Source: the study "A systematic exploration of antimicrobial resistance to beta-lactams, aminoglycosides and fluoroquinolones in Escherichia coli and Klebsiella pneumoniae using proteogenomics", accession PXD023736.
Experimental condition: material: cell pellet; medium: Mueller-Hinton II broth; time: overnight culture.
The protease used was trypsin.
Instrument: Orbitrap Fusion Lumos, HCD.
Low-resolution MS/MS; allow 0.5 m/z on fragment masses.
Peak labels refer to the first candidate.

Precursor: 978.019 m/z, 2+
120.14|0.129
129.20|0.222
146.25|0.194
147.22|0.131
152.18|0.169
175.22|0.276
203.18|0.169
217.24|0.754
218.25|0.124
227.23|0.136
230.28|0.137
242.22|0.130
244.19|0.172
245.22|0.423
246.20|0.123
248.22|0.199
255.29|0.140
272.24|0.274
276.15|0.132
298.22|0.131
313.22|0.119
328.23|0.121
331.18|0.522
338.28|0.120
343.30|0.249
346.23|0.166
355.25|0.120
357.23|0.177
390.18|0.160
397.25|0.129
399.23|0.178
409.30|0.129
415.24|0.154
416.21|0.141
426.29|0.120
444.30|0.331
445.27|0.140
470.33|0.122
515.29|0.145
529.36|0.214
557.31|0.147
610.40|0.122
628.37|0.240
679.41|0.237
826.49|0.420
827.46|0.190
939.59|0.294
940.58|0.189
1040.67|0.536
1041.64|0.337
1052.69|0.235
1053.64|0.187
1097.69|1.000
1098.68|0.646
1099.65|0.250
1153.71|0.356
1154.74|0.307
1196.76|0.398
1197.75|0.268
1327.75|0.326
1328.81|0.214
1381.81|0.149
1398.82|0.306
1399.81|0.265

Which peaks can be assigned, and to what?
mz,ion
1097.69,y10
1098.68,y10 isotope
1040.67,y9
331.18,b3
1196.76,y11
1041.64,y9 isotope
444.30,b4
1327.75,y12
1398.82,y13
175.22,y1
272.24,y2
1197.75,y11 isotope
1399.81,y13 isotope
343.30,y3
628.37,b6
529.36,y4
1328.81,y12 isotope
203.18,b2
1381.81,y13-NH3
557.31,b5
255.29,y2-NH3
610.40,b6-H2O
426.29,b4-H2O
313.22,b3-H2O

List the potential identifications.
  SDQLLAMVGPGLMLWAPR, probability 0.99

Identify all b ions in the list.
b2, b3, b4, b5 and b6.

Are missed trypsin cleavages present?
It has none.

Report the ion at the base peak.
m/z 1097.69 is labelled y10, which refers to the last 10 residues (GPGLMLWAPR), charge 1+.

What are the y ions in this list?
y1, y2, y3, y4, y9, y10, y11, y12 and y13.